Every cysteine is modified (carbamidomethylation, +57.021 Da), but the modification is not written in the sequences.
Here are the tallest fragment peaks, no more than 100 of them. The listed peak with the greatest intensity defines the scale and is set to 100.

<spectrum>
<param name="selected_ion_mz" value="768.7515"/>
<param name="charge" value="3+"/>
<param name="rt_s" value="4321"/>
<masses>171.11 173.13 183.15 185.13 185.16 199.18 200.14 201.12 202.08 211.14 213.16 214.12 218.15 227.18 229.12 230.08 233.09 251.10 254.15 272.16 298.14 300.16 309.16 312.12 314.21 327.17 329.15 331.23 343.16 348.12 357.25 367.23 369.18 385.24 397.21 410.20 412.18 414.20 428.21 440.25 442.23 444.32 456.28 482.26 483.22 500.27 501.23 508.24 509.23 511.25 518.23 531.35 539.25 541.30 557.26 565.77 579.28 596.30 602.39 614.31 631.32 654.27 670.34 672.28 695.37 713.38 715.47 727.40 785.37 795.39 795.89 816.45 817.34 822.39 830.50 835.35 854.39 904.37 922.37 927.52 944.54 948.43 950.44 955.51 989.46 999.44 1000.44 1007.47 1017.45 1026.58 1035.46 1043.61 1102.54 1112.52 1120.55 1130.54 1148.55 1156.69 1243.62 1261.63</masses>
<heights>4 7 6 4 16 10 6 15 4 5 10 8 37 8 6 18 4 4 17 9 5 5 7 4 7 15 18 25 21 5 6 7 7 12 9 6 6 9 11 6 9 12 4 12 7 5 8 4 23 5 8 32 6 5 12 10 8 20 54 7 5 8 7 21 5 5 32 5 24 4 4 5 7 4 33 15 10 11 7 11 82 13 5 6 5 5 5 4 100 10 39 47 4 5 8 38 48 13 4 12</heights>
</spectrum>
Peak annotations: [(1017.45, "b9-H2O"), (944.54, "y9"), (602.39, "y6"), (1148.55, "b10"), (1043.61, "y10"), (1035.46, "b9"), (1130.54, "b10-H2O"), (218.15, "y2"), (830.50, "y8"), (531.35, "y5"), (715.47, "y7"), (331.23, "y3"), (785.37, "b7"), (672.28, "internal PTQTED"), (343.16, "internal NDI"), (230.08, "internal ND"), (329.15, "internal VND"), (254.15, "internal IAS-H2O"), (185.16, "internal LV-CO"), (201.12, "y2-NH3"), (327.17, "internal PTQ"), (948.43, "b8"), (1156.69, "y11"), (557.26, "internal PTQTE"), (1261.63, "b11"), (444.32, "y4"), (385.24, "internal IASL"), (927.52, "y9-NH3"), (428.21, "internal PTQT"), (199.18, "internal LL-CO"), (1026.58, "y10-NH3"), (213.16, "internal LV"), (272.16, "internal IAS"), (442.23, "internal LVND"), (414.20, "internal NDIA"), (1120.55, "a10"), (214.12, "internal VN"), (227.18, "internal LL"), (309.16, "internal PTQ-H2O"), (670.34, "b6"), (314.21, "y3-NH3"), (200.14, "y2-H2O"), (229.12, "internal DI"), (183.15, "a2"), (440.25, "b4"), (300.16, "internal DIA"), (211.14, "b2"), (541.30, "b5"), (202.08, "internal ND-CO"), (185.13, "internal IA"), (233.09, "internal YS-H2O"), (1007.47, "a9"), (251.10, "internal YS"), (1243.62, "b11-H2O")]
Proposed peptide: IPTQTEDYSLLVNDIASLIAK
Confidence in the match: 98%
Other candidates: none
PTMs: none; Elemental formula: C103H170N24O35; Monoisotopic mass: 2303.2260 Da; Precursor error: +2.9 ppm; Share of listed intensity explained: 76%; Cleavages seen: 17 of 20; Observed mass: 2303.233 Da; Order not shown by the fragments: I1-P2, T3-Q4, A20-K21

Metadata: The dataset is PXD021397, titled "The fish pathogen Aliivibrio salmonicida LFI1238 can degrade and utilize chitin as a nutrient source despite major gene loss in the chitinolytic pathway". Source organism: Aliivibrio salmonicida LFI1238. Experimental condition: strain: LFI1238; medium: minimal medium with 1% beta-chitin as sole carbon source; time: mid-exponential phase. The digestion used trypsin. Recorded with HCD fragmentation (instrument: Q Exactive).